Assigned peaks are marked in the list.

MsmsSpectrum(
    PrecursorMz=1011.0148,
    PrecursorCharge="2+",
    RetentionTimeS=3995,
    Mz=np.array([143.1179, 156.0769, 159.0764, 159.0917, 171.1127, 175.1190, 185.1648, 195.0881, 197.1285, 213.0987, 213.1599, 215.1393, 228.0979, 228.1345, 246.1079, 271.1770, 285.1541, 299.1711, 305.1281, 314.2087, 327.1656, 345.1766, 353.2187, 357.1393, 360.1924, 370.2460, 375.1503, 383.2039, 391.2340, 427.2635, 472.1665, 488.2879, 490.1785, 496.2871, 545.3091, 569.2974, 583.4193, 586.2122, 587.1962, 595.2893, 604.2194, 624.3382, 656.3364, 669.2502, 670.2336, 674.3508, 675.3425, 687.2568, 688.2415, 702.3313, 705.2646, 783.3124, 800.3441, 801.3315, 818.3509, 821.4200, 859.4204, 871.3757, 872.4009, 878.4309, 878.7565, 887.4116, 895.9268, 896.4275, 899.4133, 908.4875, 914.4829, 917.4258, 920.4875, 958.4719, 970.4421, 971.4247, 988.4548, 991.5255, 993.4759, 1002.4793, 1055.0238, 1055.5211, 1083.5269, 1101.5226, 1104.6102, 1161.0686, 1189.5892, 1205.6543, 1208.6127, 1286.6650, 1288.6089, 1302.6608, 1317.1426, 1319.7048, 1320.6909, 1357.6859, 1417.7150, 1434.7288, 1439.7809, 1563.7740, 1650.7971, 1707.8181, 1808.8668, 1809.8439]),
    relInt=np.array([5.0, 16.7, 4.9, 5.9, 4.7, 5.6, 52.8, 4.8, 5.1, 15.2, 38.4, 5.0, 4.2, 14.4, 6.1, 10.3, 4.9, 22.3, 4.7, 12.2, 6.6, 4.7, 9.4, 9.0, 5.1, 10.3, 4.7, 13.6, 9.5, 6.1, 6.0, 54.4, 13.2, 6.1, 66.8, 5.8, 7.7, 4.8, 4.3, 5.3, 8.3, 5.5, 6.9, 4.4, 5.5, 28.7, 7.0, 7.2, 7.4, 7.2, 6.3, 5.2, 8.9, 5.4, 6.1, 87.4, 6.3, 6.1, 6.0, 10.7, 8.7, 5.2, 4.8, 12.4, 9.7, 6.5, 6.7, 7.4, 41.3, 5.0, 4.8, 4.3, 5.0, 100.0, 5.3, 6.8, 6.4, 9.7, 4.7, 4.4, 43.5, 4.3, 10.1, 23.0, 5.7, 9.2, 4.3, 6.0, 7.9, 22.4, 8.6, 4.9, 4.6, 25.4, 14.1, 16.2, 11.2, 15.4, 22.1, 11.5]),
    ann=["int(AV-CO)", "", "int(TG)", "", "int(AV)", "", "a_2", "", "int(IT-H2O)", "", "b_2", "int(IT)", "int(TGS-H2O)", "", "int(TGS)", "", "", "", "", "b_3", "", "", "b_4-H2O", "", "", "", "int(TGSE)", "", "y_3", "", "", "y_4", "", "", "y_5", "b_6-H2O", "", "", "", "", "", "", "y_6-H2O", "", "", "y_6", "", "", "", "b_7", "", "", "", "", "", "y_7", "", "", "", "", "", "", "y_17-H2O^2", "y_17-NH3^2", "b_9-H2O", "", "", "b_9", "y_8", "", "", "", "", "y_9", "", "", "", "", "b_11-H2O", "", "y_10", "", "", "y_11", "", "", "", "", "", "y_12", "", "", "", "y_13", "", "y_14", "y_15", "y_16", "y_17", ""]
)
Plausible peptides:
* VITGSEDNTIAVFEGPPFK, 99%
PTMs: none
Elemental formula: C92H141N21O30
Theoretical neutral mass: 2020.0153 Da
Share of listed intensity explained: 62%
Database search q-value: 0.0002
Source protein: Actin-interacting protein 1 (PSYICH_LOCUS10029, A0A9P0GHV1)
Location: 162-180

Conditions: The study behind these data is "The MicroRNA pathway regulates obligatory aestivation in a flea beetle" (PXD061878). Sample origin: Psylliodes chrysocephalus. Recorded for this sample: material: whole body, adult females (pool of 4). Digestion protease: trypsin. Tandem mass spectra were obtained on Q Exactive by means of HCD fragmentation.